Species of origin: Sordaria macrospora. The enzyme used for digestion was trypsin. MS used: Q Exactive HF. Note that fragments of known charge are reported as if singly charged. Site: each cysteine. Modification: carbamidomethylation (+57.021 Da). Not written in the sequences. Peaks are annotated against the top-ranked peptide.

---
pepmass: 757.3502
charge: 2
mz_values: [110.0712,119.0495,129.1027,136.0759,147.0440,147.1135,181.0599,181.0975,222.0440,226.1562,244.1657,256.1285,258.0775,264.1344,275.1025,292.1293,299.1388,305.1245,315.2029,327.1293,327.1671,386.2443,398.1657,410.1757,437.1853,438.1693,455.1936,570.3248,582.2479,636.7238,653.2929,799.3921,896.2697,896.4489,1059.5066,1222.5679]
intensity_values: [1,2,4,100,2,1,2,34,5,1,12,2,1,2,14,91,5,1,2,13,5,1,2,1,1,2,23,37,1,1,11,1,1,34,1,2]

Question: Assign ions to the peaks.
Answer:
| m/z | ion |
|---|---|
| 147.1135 | y1 |
| 244.1657 | y2 |
| 315.2029 | y3 |
| 386.2443 | y4 |
| 570.3248 | y6 |
| 799.3921 | y9 |
| 896.4489 | y10 |
| 1059.5066 | y11 |
| 1222.5679 | y12 |
| 292.1293 | b2 |
| 455.1936 | b3 |
| 129.1027 | y1-H2O |
| 226.1562 | y2-H2O |
| 275.1025 | b2-NH3 |
| 437.1853 | b3-H2O |
| 438.1693 | b3-NH3 |
| 264.1344 | a2 |
| 256.1285 | internal PSA |
| 327.1293 | internal PGGD |
| 327.1671 | internal PSAA |
| 136.0759 | imm(Y) |

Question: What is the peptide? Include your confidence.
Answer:
1. YQYYPGGDPSAAPK (99%)